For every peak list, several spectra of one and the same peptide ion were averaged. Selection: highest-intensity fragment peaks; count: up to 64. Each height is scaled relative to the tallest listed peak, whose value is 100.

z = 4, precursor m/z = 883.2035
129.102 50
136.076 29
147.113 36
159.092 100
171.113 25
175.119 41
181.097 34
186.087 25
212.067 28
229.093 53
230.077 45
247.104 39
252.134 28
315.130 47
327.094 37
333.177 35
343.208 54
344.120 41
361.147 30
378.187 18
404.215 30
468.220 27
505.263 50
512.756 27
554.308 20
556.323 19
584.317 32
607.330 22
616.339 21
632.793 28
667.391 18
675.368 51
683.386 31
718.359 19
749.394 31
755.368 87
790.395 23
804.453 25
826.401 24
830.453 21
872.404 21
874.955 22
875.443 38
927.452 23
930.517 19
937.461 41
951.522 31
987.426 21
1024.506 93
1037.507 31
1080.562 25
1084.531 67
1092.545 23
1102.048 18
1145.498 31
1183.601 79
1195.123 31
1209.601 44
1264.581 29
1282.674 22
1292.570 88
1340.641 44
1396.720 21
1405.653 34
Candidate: AVTAHHTVLVSN(deam)IIGVERN(deam)EYTVPTAPAEDAPR
Est. probability: 90%
PTMs: deamidation on N12 and deamidation on N19
Theoretical neutral mass: 3528.7849 Da
Residues whose order the peaks leave open: A1-V2, T3-T7, V8-L9, V10-V23, P27-P32
Peaks accounted for: 136.08 (immonium Y); 171.11 (b2); 175.12 (y1); 378.19 (y7 2+); 512.76 (y10 2+); 718.36 (b7); 755.37 (y7); 826.40 (y8); 927.45 (y9); 930.52 (b9); 1024.51 (y10); 1084.53 (y20-H2O 2+)

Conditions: Species of origin: Escherichia coli. The data were collected using HCD fragmentation.